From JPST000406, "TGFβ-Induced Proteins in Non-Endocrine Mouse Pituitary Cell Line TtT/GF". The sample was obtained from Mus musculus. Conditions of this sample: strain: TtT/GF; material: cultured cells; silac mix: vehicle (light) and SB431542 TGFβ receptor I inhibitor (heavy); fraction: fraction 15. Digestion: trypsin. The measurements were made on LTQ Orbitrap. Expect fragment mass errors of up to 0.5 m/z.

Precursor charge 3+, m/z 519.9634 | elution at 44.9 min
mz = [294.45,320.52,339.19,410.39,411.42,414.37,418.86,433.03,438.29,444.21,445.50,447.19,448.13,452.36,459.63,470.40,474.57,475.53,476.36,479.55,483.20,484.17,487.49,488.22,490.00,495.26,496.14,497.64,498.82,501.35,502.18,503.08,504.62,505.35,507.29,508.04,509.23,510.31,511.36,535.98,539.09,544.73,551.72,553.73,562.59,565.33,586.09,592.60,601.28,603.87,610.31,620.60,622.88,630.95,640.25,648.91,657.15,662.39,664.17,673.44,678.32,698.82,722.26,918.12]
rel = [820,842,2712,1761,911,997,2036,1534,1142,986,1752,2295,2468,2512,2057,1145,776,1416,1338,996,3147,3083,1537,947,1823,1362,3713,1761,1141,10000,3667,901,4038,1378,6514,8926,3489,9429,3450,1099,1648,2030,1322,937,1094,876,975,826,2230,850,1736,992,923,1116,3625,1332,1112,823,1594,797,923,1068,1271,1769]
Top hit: LVVHEGSPVTSISAR[Label:13C(6)]
Estimated probability: 0.99
Modified residues: a heavy SILAC label on R15
Calculated mass: 1556.8618 Da
Mass error: +4.2 ppm
Matched intensity: 29%
Backbone bonds with an ion: 6 of 14
Protein match: WD repeat-containing protein 13 (Wdr13, Q91V09)
Measured neutral mass: 1556.868 Da
Residues the ladder does not order: L1-V2, V3-S7, P8-V9, S13-R15
Ions assigned:
339.19: y(3)
418.86: y(8)^2
452.36: y(4)
459.63: b(9)^2
501.35: b(10)-18^2
510.31: b(10)^2
539.09: y(5)
553.73: b(11)^2
610.31: b(12)^2
640.25: y(6)
673.44: y(13)^2
722.26: b(7)